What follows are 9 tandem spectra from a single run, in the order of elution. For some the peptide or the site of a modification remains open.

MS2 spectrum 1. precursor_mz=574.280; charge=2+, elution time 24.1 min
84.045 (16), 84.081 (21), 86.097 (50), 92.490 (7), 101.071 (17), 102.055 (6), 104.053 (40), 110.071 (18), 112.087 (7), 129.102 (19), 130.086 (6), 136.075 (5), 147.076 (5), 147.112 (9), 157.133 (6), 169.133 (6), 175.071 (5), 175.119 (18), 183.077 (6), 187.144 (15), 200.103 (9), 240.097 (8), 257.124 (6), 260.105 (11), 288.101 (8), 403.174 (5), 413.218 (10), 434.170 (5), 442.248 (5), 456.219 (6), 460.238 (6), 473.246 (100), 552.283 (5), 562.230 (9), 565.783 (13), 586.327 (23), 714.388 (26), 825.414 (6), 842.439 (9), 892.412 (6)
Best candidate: SSMQQIPSNR - 99%
Peak labels:
84.045 16 immonium Q-NH3
84.081 21 unassigned
86.097 50 immonium L/I
92.490 7 unassigned
101.071 17 immonium Q
102.055 6 unassigned
104.053 40 immonium M
110.071 18 unassigned
112.087 7 immonium R-NH3
129.102 19 unassigned
130.086 6 unassigned
136.075 5 unassigned
147.076 5 a2
147.112 9 unassigned
157.133 6 unassigned
169.133 6 unassigned
175.071 5 b2
175.119 18 y1
183.077 6 unassigned
187.144 15 unassigned
200.103 9 unassigned
240.097 8 unassigned
257.124 6 internal QQ
260.105 11 internal MQ
288.101 8 b3-H2O
403.174 5 unassigned
413.218 10 y7-NH3^2+
434.170 5 b4
442.248 5 unassigned
456.219 6 y4-NH3
460.238 6 unassigned
473.246 100 y4
552.283 5 unassigned
562.230 9 b5
565.783 13 unassigned
586.327 23 y5
714.388 26 y6
825.414 6 y7-NH3
842.439 9 y7
892.412 6 unassigned

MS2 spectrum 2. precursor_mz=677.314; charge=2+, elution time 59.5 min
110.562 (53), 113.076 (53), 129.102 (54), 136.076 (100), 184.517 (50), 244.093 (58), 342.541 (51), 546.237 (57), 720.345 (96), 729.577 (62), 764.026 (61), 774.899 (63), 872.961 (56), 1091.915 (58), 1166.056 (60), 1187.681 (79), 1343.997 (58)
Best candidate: NEYNITGLC[Carbamidomethyl]NR - 60%
Peak labels:
110.562 53 unassigned
113.076 53 unassigned
129.102 54 unassigned
136.076 100 immonium Y
184.517 50 unassigned
244.093 58 b2
342.541 51 unassigned
546.237 57 unassigned
720.345 96 y6
729.577 62 unassigned
764.026 61 unassigned
774.899 63 unassigned
872.961 56 unassigned
1091.915 58 unassigned
1166.056 60 unassigned
1187.681 79 unassigned
1343.997 58 unassigned

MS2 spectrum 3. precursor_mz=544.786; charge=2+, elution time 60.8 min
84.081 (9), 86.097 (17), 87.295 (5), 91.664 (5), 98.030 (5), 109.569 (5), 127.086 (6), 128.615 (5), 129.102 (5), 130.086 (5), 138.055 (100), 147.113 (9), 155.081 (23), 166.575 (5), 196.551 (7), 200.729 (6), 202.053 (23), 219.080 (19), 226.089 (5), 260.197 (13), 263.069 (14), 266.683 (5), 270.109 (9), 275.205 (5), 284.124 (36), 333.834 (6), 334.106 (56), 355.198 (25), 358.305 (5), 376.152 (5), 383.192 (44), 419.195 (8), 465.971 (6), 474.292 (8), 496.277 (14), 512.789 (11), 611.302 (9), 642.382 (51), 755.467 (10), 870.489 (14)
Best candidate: AM[Oxidation]DLPADVIK - 99%
Peak labels:
84.081 9 immonium K-NH3
86.097 17 immonium L/I
87.295 5 unassigned
91.664 5 unassigned
98.030 5 unassigned
109.569 5 unassigned
127.086 6 unassigned
128.615 5 unassigned
129.102 5 y1-H2O
130.086 5 y1-NH3
138.055 100 unassigned
147.113 9 y1
155.081 23 b2-CH4SO
166.575 5 unassigned
196.551 7 unassigned
200.729 6 unassigned
202.053 23 unassigned
219.080 19 b2
226.089 5 unassigned
260.197 13 y2
263.069 14 unassigned
266.683 5 unassigned
270.109 9 b3-CH4SO
275.205 5 unassigned
284.124 36 internal PAD
333.834 6 unassigned
334.106 56 b3
355.198 25 unassigned
358.305 5 unassigned
376.152 5 internal M[Oxidation]DL
383.192 44 b4-CH4SO
419.195 8 unassigned
465.971 6 unassigned
474.292 8 y4
496.277 14 internal PADVI
512.789 11 precursor-CH4SO^2+
611.302 9 unassigned
642.382 51 y6
755.467 10 y7
870.489 14 y8

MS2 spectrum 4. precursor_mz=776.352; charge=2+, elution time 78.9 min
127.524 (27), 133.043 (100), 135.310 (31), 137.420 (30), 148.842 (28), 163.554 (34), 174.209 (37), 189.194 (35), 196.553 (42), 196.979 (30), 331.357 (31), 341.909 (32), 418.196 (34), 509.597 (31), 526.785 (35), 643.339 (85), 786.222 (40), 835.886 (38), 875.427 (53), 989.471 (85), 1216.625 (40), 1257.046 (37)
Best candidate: AMC[Carbamidomethyl]SLNTMPEELR - 90%
Peak labels:
127.524 27 unassigned
133.043 100 immonium C(cam)
135.310 31 unassigned
137.420 30 unassigned
148.842 28 unassigned
163.554 34 unassigned
174.209 37 unassigned
189.194 35 unassigned
196.553 42 unassigned
196.979 30 unassigned
331.357 31 unassigned
341.909 32 unassigned
418.196 34 unassigned
509.597 31 unassigned
526.785 35 unassigned
643.339 85 y5
786.222 40 unassigned
835.886 38 unassigned
875.427 53 y7
989.471 85 y8
1216.625 40 unassigned
1257.046 37 unassigned

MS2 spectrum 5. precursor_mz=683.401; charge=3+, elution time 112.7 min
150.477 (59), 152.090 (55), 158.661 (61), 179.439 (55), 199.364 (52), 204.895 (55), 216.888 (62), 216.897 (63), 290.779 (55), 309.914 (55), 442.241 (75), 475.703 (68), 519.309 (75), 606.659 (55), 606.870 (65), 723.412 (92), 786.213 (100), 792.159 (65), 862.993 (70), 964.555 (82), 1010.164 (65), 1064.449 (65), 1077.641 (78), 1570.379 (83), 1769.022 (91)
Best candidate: LRDPLQLQLPVQQLTASK - 60%
Peak labels:
150.477 59 unassigned
152.090 55 unassigned
158.661 61 unassigned
179.439 55 unassigned
199.364 52 unassigned
204.895 55 unassigned
216.888 62 unassigned
216.897 63 unassigned
290.779 55 unassigned
309.914 55 unassigned
442.241 75 unassigned
475.703 68 unassigned
519.309 75 y5
606.659 55 unassigned
606.870 65 unassigned
723.412 92 b6
786.213 100 unassigned
792.159 65 unassigned
862.993 70 unassigned
964.555 82 b8
1010.164 65 unassigned
1064.449 65 unassigned
1077.641 78 b9
1570.379 83 unassigned
1769.022 91 unassigned

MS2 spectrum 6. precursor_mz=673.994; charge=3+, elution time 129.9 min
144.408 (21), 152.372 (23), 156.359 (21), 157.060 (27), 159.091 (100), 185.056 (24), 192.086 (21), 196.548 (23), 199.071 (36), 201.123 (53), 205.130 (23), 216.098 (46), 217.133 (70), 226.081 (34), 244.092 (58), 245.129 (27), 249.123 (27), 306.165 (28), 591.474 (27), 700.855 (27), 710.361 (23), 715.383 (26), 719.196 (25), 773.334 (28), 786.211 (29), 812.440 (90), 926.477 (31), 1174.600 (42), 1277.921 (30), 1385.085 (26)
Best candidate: NEWATPFTFNPGHFLNK - 90%
Peak labels:
144.408 21 unassigned
152.372 23 unassigned
156.359 21 unassigned
157.060 27 unassigned
159.091 100 immonium W
185.056 24 unassigned
192.086 21 unassigned
196.548 23 unassigned
199.071 36 unassigned
201.123 53 unassigned
205.130 23 unassigned
216.098 46 a2
217.133 70 internal PF-CO
226.081 34 b2-H2O
244.092 58 b2
245.129 27 internal PF
249.123 27 internal FT
306.165 28 unassigned
591.474 27 unassigned
700.855 27 y12-H2O^2+
710.361 23 unassigned
715.383 26 y6
719.196 25 unassigned
773.334 28 unassigned
786.211 29 unassigned
812.440 90 y7
926.477 31 y8
1174.600 42 y10
1277.921 30 unassigned
1385.085 26 unassigned

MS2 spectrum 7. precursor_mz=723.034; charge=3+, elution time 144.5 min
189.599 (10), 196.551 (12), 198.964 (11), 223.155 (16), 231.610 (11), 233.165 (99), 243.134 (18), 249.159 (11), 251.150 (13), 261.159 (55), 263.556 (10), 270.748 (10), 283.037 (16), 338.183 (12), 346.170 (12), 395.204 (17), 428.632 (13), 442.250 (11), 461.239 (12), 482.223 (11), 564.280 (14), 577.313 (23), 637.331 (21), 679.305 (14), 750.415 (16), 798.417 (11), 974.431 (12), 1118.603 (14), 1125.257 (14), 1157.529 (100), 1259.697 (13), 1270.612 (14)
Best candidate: LFLEAVSHLPSFFDC[Carbamidomethyl]LGSK - 90%
Peak labels:
189.599 10 unassigned
196.551 12 unassigned
198.964 11 unassigned
223.155 16 internal HL-CO
231.610 11 unassigned
233.165 99 a2
243.134 18 internal LE
249.159 11 unassigned
251.150 13 internal HL
261.159 55 b2
263.556 10 unassigned
270.748 10 unassigned
283.037 16 unassigned
338.183 12 internal SHL
346.170 12 unassigned
395.204 17 internal AVSH
428.632 13 unassigned
442.250 11 unassigned
461.239 12 internal FLEA
482.223 11 unassigned
564.280 14 y5
577.313 23 unassigned
637.331 21 unassigned
679.305 14 y6
750.415 16 unassigned
798.417 11 unassigned
974.431 12 unassigned
1118.603 14 unassigned
1125.257 14 unassigned
1157.529 100 y10
1259.697 13 unassigned
1270.612 14 y11

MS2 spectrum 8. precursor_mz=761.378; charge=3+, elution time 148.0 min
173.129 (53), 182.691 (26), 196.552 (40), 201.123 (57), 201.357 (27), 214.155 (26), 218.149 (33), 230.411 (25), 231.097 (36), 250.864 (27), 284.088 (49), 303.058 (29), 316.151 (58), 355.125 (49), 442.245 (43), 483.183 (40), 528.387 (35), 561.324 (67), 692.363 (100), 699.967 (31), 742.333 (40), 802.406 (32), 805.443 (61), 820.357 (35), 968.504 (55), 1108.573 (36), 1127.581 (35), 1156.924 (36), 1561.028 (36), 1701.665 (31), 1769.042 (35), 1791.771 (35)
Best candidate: EDGAQQISLDVGTYLMTELAK - 90%
Peak labels:
173.129 53 unassigned
182.691 26 unassigned
196.552 40 unassigned
201.123 57 y2-NH3
201.357 27 unassigned
214.155 26 unassigned
218.149 33 y2
230.411 25 unassigned
231.097 36 internal TE
250.864 27 unassigned
284.088 49 b3-H2O
303.058 29 unassigned
316.151 58 internal SLD
355.125 49 b4-H2O
442.245 43 unassigned
483.183 40 b5-H2O
528.387 35 unassigned
561.324 67 y5
692.363 100 y6
699.967 31 unassigned
742.333 40 b7
802.406 32 unassigned
805.443 61 y7
820.357 35 unassigned
968.504 55 y8
1108.573 36 y10-H2O
1127.581 35 unassigned
1156.924 36 unassigned
1561.028 36 unassigned
1701.665 31 unassigned
1769.042 35 unassigned
1791.771 35 unassigned

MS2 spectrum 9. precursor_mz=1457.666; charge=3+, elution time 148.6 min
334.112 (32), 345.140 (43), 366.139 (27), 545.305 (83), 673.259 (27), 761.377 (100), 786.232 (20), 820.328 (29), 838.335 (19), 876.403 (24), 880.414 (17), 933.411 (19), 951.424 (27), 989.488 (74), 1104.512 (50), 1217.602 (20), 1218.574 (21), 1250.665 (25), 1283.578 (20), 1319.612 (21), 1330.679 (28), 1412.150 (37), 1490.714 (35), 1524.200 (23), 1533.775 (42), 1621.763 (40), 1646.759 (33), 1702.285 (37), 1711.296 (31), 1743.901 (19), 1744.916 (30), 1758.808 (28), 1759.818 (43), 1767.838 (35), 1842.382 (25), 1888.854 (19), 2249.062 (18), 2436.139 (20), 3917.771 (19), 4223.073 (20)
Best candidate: TQDMGSAFIQTQQLNAAMADTFLEHMC[Carbamidomethyl]LLDIDSEPTTAR - 90%
Peak labels:
334.112 32 unassigned
345.140 43 b3
366.139 27 unassigned
545.305 83 y5
673.259 27 b7-H2O
761.377 100 y7
786.232 20 unassigned
820.328 29 b8-H2O
838.335 19 b8
876.403 24 y8
880.414 17 unassigned
933.411 19 b9-H2O
951.424 27 b9
989.488 74 y9
1104.512 50 y10
1217.602 20 y11
1218.574 21 unassigned
1250.665 25 unassigned
1283.578 20 y22^2+
1319.612 21 unassigned
1330.679 28 y12
1412.150 37 unassigned
1490.714 35 y13
1524.200 23 unassigned
1533.775 42 unassigned
1621.763 40 y14
1646.759 33 y29^2+
1702.285 37 y30-NH3^2+
1711.296 31 unassigned
1743.901 19 unassigned
1744.916 30 unassigned
1758.808 28 y15
1759.818 43 y15 iso1
1767.838 35 unassigned
1842.382 25 unassigned
1888.854 19 unassigned
2249.062 18 y19
2436.139 20 unassigned
3917.771 19 unassigned
4223.073 20 unassigned

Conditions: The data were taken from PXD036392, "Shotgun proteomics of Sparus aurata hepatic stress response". The origin of the sample is Sparus aurata. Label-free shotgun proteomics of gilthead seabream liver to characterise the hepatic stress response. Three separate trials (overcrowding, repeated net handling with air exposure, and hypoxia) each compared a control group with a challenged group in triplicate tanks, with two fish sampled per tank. Conditions of this sample: material: liver; trial: net handling; time: 45 days. The proteins were cleaved with trypsin. The peptides were measured on Q Exactive.